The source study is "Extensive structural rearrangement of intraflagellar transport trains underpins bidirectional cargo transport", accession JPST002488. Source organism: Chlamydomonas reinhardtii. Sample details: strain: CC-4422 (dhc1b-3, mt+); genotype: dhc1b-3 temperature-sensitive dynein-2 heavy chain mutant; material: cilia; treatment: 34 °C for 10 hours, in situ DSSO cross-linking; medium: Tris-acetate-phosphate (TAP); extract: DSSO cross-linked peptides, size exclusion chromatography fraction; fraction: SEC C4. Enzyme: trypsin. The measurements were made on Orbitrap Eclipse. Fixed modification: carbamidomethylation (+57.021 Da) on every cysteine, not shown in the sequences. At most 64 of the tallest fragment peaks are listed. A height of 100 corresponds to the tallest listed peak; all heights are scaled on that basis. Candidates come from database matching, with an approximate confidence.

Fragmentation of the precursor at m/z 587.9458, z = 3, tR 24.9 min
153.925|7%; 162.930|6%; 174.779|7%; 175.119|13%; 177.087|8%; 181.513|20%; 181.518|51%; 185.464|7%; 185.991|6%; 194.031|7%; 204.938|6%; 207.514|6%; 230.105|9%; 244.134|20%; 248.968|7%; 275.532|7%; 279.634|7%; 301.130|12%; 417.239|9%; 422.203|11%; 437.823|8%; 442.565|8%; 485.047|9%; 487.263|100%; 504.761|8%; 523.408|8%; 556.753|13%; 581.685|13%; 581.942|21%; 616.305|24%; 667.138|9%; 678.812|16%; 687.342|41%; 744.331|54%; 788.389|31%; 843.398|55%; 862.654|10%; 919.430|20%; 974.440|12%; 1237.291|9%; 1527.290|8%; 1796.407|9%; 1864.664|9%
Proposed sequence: YHGTDVAVMTAEPAGSR
Confidence: high, 99%
Chemical formula: C74H116N22O26S; Calculated monoisotopic mass: 1760.8152 Da; Mass error: +0.2 ppm; Intensity explained: 59%; Cleavages seen: 9 of 16; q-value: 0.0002; From protein: 5-oxoprolinase (CHLRE_07g325748v5, A0A2K3DJF9); Measured neutral mass: 1760.816 Da; Order not shown by the fragments: Y1-H2, G3-T4, D5-A7, P13-S16
Fragment annotation: 175.12 y1+; 230.11 b4++; 244.13 y5++; 301.13 b2+; 422.20 b8++; 487.26 y5+; 581.94 precursor-H2O+++; 616.31 y6+; 687.34 y7+; 744.33 b7+; 788.39 y8+; 843.40 b8+; 919.43 y9+; 974.44 b9+